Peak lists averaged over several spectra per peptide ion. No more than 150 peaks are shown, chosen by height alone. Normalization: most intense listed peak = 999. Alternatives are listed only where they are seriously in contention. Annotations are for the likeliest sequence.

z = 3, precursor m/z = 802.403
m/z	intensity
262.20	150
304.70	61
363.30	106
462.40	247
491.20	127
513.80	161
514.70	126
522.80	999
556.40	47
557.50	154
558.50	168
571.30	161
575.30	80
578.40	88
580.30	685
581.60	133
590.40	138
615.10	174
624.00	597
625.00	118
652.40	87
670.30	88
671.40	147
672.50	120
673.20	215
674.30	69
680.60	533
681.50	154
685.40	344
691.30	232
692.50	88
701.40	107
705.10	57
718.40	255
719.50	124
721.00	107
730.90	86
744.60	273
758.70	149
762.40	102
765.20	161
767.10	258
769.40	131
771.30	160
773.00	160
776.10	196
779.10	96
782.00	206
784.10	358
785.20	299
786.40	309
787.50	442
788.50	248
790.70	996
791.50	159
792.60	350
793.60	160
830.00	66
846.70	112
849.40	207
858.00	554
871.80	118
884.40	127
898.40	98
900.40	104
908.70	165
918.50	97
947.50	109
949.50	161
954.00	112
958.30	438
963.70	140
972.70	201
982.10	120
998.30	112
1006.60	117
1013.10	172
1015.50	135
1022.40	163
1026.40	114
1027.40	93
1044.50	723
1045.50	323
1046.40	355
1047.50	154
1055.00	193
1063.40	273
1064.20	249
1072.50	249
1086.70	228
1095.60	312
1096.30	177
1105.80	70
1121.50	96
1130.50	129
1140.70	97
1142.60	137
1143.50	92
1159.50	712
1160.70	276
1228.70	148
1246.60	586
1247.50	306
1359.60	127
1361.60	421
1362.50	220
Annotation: 262.20 [y2 +DK], 590.40 [y5 +QSI], 718.40 [y6 +Q], 947.50 [y8 +TQ], 1044.50 [y9 +P], 522.80 [y9++], 1159.50 [y10 +D], 1359.60 [y12 +LS], 680.60 [y12++], 744.60 [y13++ +Q], 858.00 [y15++ +LN], 958.30 [y17++ +SL], 1095.60 [y19++ +FQ], 491.20 [b4], 691.30 [b6 +SL], 918.50 [b8 +LN], 1046.40 [b9 +Q], 1361.60 [b12 +LSD], 972.70 [b17++], 1072.50 [b19++ +SI], 786.40 [b7-H2O], 900.40 [b8-H2O], 721.00 [b13-H2O++], 571.30 [b10-H2O++ or y10-H2O++], 580.30 [y10++ or b10++], 624.00 [b11++ or y11++], 1246.60 [b11 or y11], 719.50 [y6 iso1], 1045.50 [y9 iso1], 1047.50 [b9 iso1], 1160.70 [y10 iso1], 1362.50 [b12 iso1]
Potential peptides:
#1 NTFQSLLNQLSDPTQQQSIDK, probability 99%
Mods: none
Theoretical neutral mass: 2404.1870 Da
Backbone bonds with an ion: 12 of 20
Protein's organism: Schizosaccharomyces pombe
Residues whose order the peaks leave open: N1-T2, F3-Q4, S5-L6, L7-N8, L10-S11, T14-Q15, S18-I19, D20-K21

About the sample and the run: The sample derives from Schizosaccharomyces pombe. Method used for fragmentation: CID. Low-resolution MS/MS; allow 0.5 m/z on fragment masses.